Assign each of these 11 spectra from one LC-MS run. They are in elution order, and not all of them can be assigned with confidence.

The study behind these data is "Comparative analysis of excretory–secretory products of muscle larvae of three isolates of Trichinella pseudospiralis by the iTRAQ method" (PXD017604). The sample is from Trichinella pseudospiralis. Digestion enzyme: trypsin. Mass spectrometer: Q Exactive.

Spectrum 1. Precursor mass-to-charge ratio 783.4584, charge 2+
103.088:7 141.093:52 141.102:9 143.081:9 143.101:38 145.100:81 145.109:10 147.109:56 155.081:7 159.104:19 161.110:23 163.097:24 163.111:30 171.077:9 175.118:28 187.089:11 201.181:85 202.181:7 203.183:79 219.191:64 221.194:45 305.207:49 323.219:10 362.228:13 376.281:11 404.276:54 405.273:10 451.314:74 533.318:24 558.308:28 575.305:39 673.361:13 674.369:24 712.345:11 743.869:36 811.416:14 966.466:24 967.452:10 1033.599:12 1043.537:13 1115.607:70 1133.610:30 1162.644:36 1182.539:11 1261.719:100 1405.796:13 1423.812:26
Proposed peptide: unassigned

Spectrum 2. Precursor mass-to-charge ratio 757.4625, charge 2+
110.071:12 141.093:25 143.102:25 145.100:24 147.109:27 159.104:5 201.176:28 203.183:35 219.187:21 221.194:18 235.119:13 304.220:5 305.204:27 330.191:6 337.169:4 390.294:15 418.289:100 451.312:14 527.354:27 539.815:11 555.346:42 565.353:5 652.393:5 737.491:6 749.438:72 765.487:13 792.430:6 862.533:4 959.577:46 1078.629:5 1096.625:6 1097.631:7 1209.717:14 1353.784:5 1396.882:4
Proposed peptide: [iTRAQ8plex]-LTVFPSNK[iTRAQ8plex]
Confidence: moderate
Fragment matches: y1 451.31; y2 565.35; y3 652.39; y4 749.44; y7 1096.63; b1 418.29; b4 765.49; b5 862.53; y7-18 1078.63; y7-18^2 539.82; a1 390.29; y7 M+1 1097.63

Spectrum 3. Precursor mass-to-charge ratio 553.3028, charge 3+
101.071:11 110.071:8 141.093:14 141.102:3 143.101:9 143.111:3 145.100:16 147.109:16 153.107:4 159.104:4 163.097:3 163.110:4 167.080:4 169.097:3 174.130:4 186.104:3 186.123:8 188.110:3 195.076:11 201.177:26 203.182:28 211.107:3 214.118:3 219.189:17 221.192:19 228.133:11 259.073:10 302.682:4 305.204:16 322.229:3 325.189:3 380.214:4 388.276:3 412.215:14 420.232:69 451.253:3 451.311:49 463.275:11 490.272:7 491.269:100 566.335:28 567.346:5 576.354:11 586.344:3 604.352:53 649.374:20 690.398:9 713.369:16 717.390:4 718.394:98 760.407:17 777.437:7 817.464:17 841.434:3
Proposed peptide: [iTRAQ8plex]-DALNVQM[Oxidation]DK[iTRAQ8plex]
Confidence: very strong
Fragment matches: y1 451.31; y2 566.34; y3 713.37; y4 841.43; b1 420.23; b2 491.27; b3 604.35; b4 718.39; b5 817.46; y3-64 649.37; y4-18^2 412.22; b3-18 586.34; a2 463.28; a3 576.35; a4 690.40; int. LN 228.13

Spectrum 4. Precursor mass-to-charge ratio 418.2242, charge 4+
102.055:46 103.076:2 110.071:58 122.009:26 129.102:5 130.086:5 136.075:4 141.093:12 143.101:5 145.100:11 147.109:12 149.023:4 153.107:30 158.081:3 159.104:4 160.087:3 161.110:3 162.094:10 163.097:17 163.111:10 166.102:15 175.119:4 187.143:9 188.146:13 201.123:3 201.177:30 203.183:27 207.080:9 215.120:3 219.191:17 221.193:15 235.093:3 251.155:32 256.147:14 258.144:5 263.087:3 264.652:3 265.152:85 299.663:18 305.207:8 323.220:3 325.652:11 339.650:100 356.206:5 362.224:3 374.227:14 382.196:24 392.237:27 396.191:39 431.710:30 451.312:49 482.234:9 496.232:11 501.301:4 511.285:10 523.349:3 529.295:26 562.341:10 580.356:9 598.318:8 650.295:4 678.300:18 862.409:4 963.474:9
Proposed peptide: [iTRAQ8plex]-SHC[Methylthio]IAEVEK[iTRAQ8plex]
Confidence: very strong
Fragment matches: y1 451.31; y2 580.36; b1 392.24; b2 529.30; b2^2 265.15; b3 678.30; b3^2 339.65; b4^2 396.19; b5 862.41; b5^2 431.71; b6^2 496.23; y2-18 562.34; b2-18 511.29; b2-18^2 256.15; a2 501.30; a3 650.30; int. C[Methylthio]I-28 235.09; int. C[Methylthio]I 263.09; imm(E) 102.06; imm(H) 110.07; tag ion 305.21

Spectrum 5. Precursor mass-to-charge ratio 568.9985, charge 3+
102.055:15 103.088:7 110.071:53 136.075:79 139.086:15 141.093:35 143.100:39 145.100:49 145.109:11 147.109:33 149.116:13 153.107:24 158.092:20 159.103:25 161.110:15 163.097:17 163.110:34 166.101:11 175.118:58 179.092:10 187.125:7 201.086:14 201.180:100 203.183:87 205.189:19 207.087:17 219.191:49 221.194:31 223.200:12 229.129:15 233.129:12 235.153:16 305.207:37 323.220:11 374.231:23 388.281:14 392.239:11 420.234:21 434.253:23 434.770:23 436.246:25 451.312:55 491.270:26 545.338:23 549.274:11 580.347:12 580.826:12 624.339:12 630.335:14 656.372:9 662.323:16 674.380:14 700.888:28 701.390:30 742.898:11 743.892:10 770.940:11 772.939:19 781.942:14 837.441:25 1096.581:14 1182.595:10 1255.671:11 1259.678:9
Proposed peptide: [iTRAQ8plex]-MK[iTRAQ8plex]YESLVAR
Confidence: strong
Fragment matches: y1 175.12; y5 545.34; y6 674.38; y7 837.44; b1 436.25; b4^2 580.83; b5^2 624.34; y1-17 158.09; y2-17 229.13; y6-18 656.37; imm(E) 102.06; imm(Y) 136.08

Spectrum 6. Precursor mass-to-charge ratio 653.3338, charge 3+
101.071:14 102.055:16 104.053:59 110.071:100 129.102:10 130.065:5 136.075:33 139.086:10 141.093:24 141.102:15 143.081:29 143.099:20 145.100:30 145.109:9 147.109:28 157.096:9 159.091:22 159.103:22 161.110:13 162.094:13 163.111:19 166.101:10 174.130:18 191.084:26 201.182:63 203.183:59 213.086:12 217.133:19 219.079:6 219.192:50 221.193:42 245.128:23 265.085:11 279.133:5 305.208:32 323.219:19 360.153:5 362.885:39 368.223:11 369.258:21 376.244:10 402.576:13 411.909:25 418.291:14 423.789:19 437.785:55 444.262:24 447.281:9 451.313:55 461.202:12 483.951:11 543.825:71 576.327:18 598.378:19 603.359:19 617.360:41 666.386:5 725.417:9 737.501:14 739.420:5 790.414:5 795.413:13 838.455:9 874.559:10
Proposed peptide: [iTRAQ8plex]-K[iTRAQ8plex]HPDFPFESMD
Confidence: moderate
Fragment matches: y2 265.09; b1 737.50; b1^2 369.26; b2 874.56; b2^2 437.79; b4^2 543.83; b5^2 617.36; b7^2 739.42; b8-17^2 795.41; b9-18^2 838.46; int. PDF 360.15; int. PFES 461.20; imm(E) 102.06; imm(M) 104.05; imm(H) 110.07; tag ion 305.21

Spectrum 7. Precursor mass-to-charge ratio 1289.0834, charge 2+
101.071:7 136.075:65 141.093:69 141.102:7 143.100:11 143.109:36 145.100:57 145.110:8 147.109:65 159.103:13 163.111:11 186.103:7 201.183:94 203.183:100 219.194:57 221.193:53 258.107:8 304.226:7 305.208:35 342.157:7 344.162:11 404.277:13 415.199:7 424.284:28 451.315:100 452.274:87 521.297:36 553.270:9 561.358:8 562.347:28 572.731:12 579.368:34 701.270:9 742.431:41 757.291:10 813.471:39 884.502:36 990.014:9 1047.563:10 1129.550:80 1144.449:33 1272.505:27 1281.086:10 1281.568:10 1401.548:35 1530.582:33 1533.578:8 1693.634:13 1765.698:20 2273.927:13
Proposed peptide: unknown

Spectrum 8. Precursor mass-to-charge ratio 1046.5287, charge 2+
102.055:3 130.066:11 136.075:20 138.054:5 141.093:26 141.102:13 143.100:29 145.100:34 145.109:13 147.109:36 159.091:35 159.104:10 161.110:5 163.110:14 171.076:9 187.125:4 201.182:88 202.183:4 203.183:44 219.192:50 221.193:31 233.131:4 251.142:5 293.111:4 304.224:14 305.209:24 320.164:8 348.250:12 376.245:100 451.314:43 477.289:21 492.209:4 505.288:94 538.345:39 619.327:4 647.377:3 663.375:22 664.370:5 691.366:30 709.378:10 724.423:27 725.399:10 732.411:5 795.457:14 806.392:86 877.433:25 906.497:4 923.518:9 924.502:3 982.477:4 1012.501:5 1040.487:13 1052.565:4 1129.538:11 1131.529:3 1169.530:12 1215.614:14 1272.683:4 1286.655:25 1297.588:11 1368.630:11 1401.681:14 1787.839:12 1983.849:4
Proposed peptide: [iTRAQ8plex]-AEWDAYEQAWSK[iTRAQ8plex]
Confidence: very strong
Fragment matches: y1 451.31; y2 538.35; y3 724.42; y4 795.46; y5 923.52; y6 1052.57; y7 1215.61; y8 1286.66; y9 1401.68; b1 376.25; b2 505.29; b3 691.37; b4 806.39; b5 877.43; b6 1040.49; b7 1169.53; b8 1297.59; b9 1368.63; y5-17 906.50; a1 348.25; a2 477.29; a3 663.38; a6 1012.50; int. YE 293.11; imm(E) 102.06; imm(Y) 136.08; imm(W) 159.09; tag ion 305.21

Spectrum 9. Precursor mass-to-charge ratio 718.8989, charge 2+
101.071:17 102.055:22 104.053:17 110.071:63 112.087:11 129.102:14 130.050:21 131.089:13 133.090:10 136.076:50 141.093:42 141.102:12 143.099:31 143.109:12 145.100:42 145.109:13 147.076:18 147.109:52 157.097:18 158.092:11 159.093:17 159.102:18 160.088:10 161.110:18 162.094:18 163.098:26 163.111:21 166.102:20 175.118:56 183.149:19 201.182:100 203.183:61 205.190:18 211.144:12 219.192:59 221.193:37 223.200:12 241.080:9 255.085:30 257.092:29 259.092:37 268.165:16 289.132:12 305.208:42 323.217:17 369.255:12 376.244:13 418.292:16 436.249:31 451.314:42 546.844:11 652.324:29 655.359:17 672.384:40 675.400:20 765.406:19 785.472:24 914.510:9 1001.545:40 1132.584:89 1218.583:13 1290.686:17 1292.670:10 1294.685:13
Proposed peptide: [iTRAQ8plex]-MSEIPLGVMR
Confidence: strong
Fragment matches: y1 175.12; y6 672.38; y7 785.47; y8 914.51; y9 1001.55; b1 436.25; b3 652.32; b4 765.41; y1-17 158.09; y2-17 289.13; y6-17 655.36; imm(E) 102.06; imm(M) 104.05; imm(R-17) 112.09

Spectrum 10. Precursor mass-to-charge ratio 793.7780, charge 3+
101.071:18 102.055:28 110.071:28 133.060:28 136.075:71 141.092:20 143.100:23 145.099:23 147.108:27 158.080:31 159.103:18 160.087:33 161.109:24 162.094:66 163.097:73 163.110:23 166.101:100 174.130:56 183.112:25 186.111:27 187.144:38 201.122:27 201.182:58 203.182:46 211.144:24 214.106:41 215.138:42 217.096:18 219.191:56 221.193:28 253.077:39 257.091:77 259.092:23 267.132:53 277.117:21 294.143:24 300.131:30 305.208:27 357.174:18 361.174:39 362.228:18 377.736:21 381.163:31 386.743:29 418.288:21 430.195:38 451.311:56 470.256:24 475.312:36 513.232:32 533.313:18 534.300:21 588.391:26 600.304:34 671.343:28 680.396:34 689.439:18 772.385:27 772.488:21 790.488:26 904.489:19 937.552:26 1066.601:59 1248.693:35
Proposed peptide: [iTRAQ8plex]-GILTTFEVTLEVTAC[Methylthio]K[iTRAQ8plex]
Confidence: very strong
Fragment matches: y1 451.31; y2 600.30; y3 671.34; y4 772.39; b1 362.23; b2 475.31; b3 588.39; b4 689.44; b5 790.49; b6 937.55; b7 1066.60; b9-18 1248.69; imm(E) 102.06; tag ion 305.21

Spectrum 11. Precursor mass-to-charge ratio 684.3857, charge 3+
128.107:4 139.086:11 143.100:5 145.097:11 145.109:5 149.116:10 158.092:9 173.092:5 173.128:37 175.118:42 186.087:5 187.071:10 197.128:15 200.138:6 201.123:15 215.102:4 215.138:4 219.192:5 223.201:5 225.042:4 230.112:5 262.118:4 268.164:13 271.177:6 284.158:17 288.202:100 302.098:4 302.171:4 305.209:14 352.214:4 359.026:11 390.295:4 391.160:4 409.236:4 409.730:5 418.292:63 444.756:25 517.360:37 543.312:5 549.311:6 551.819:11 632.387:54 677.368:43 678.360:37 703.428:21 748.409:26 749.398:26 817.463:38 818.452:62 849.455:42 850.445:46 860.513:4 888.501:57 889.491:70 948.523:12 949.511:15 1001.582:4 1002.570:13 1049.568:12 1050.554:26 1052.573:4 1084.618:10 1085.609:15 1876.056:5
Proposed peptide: no reliable match